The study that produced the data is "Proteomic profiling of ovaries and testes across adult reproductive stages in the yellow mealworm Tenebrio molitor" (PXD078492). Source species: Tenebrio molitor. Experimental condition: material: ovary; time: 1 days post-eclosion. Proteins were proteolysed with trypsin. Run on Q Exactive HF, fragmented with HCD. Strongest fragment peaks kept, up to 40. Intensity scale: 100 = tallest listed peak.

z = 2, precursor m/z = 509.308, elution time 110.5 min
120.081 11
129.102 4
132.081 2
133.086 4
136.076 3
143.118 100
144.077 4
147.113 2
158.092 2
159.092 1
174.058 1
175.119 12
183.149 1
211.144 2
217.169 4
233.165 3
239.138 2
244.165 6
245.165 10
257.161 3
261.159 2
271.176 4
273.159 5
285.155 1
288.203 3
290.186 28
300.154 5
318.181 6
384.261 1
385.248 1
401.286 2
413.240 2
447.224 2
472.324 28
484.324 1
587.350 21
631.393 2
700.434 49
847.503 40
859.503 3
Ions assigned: y(1) (175.12), y(2) (288.20), y(3) (401.29), y(4) (472.32), y(5) (587.35), y(6) (700.43), y(7) (847.50), b(2) (318.18), y(1)-NH3 (158.09), y(2)-NH3 (271.18), y(3)-NH3 (384.26), a(1) (143.12), a(2) (290.19), internal FL-CO (233.17), internal FL (261.16), internal LDA (300.15), internal LDAL (413.24), internal FLDA (447.22), imm F (120.08)
Rank 1: (cam)-IFLDALLR, probable
Modified residues: carbamidomethylation on the N-terminus | Monoisotopic mass: 1016.6019 Da | Matched intensity: 84% | Bond coverage: 7 of 7 | Protein match: Apolipophorin (GEV33_014302, A0A8J6LD42) | Order not fixed by the main ion series: none